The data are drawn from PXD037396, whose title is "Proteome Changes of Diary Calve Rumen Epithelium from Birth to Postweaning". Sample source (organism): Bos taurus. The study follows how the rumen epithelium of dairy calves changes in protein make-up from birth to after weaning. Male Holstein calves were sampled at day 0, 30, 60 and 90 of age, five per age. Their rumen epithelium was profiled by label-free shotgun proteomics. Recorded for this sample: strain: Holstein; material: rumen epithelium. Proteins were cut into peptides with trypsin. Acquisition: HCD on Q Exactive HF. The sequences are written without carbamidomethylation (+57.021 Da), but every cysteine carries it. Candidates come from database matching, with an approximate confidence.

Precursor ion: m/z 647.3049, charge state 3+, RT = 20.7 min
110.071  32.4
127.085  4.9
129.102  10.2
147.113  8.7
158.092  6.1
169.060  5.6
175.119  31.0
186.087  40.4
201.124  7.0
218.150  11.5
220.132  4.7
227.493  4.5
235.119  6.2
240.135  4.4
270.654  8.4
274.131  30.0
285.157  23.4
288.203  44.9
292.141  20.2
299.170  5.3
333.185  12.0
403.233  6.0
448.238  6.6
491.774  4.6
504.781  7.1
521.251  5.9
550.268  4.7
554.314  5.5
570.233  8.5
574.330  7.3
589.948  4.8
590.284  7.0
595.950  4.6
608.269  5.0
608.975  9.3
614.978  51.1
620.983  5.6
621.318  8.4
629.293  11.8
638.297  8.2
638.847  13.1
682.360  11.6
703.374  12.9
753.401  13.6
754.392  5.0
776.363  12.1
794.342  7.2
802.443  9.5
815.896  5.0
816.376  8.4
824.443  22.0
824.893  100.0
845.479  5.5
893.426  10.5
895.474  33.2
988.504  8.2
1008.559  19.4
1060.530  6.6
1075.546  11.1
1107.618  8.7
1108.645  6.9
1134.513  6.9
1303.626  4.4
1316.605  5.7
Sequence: GPHPGGFRPSTWSQDASR
ID confidence: high, 90%
Runners-up: n/a
Modifications: none
Formula: C84H122N28O26
Cleavages seen: 6 of 17
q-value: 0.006
Protein: Tankyrase 1 binding protein 1 (TNKS1BP1, A0A3Q1N4H7)
Precursor neutral mass: 1938.893 Da
Stretches of unproven order: G1-P2, G5-R8, P9-D15, A16-S17
Fragment ions: 175.119 is y1 | 333.185 is y3 | 1134.513 is y10 | 776.363 is y14 2+ | 824.893 is y15 2+ | 550.268 is y15 3+ | 893.426 is y16 2+ | 595.950 is y16 3+ | 292.141 is b3 | 158.092 is y1-NH3 | 815.896 is y15-H2O 2+ | 816.376 is y15-NH3 2+ | 274.131 is b3-H2O | 127.085 is a2 | 110.071 is H immonium